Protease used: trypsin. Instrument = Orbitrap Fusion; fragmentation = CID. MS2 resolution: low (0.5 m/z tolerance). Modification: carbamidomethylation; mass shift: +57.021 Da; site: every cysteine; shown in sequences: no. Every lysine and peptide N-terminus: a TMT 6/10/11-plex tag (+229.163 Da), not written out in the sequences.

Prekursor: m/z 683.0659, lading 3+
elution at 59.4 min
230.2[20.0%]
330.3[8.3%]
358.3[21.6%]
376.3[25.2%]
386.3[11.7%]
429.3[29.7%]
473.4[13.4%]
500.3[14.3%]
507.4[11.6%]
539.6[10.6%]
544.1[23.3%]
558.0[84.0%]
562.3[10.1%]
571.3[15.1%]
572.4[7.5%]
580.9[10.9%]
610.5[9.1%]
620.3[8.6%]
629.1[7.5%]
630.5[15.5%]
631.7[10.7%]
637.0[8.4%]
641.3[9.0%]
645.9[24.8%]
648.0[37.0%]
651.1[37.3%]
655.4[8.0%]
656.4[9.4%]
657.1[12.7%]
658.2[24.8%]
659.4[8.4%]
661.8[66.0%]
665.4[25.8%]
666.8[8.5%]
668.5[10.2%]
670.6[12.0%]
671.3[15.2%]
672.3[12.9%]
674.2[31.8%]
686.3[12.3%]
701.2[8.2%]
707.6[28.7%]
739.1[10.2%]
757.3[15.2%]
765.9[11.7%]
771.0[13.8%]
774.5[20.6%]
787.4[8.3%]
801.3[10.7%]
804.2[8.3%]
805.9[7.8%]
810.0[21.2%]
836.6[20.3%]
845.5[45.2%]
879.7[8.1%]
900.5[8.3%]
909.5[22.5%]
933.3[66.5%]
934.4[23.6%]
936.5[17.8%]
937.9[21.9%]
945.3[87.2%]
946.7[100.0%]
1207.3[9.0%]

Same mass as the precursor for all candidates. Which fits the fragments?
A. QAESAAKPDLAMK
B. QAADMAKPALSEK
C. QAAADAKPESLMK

C - QAAADAKPESLMK. In terms of matched b and y ions, the counts are 13 for A, 10 for B and 20 for C.

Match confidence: 99%
Identified fragments: a1 at 330.3, b1 at 358.3, y1 at 376.3, b2 at 429.3, b3 at 500.3, y2 at 507.4, b7(2+) at 558.0, b4 at 571.3, b4 iso1 at 572.4, y3 at 620.3, y7(2+) at 645.9, b5-18 at 668.5, y4 at 707.6, y9(2+) at 739.1, b11(2+) at 771.0, y10(2+) at 774.5, y11(2+) at 810.0, y5 at 836.6, y12(2+) at 845.5